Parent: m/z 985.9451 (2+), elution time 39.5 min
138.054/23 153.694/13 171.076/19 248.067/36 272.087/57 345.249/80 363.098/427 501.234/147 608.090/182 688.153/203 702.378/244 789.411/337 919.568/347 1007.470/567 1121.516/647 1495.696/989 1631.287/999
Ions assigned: 345.249 y3; 702.378 y7; 789.411 y8; 1007.470 y10; 1121.516 y11; 1495.696 y15; 248.067 b2; 363.098 b3
Ranking:
#1 SC[Carbamidomethyl]DISSTVNSMSAGNDVVK [90%]
Molecular formula: C77H131N23O33S2
Bonds covered: 8 of 18
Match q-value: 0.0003
Neutral mass: 1969.876 Da

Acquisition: The proteins had been digested by trypsin. Instrument = Q Exactive.